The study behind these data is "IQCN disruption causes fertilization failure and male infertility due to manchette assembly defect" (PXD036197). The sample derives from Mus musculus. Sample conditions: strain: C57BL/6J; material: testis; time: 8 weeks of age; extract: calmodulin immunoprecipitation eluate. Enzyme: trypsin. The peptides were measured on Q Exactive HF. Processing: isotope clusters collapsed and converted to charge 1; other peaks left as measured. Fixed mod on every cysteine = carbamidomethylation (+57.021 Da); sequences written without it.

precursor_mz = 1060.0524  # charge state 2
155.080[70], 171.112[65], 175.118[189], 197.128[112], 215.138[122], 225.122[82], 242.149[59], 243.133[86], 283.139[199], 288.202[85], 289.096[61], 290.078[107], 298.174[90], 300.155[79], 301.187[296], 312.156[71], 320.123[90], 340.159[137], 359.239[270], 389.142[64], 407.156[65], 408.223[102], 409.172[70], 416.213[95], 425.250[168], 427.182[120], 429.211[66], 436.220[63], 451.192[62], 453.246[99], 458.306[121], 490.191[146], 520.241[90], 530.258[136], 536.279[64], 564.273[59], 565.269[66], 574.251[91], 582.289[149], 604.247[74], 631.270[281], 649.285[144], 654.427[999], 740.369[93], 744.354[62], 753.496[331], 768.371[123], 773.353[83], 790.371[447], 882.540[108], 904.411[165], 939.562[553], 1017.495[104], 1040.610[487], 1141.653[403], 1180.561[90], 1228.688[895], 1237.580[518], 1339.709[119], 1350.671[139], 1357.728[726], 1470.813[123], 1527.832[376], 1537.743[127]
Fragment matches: y(1) +R (175.118), y(2) +I (288.202), y(3) +A (359.239), y(4) +V (458.306), y(6) +PV (654.427), y(7) +V (753.496), y(8) +E (882.540), y(9) +G (939.562), y(10) +T (1040.610), y(11) +T (1141.653), y(12) +S (1228.688), y(13) +E (1357.728), y(14) +L (1470.813), y(15) +G (1527.832), b(2) +EL (243.133), b(6) (649.285), y(13)-H2O (1339.709), b(2)-H2O (225.122), b(3)-H2O (312.156), b(4)-H2O (427.182), b(5)-H2O (574.251), b(6)-H2O (631.270), b(7)-H2O (744.354), a(2) (215.138), GL internal (171.112), VP internal (197.128), GLE internal (300.155), DFG internal (320.123), SDFG internal (407.156)
Best hit: ELSDFGLESTTGEVPVVAIR 0.99
Formula: C93H151N23O33
Monoisotopic mass: 2118.0845 Da
Error: +2.7 ppm
Backbone bonds with an ion: 15 of 19
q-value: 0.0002
Source protein: Protein disulfide-isomerase A3 (Pdia3, P27773)
Residues: 310-329
Protein's organism: Mus musculus
Peptide ends: one end was not made by the enzyme
Order taken from the database: E1-L2, S3-F5, P15-V16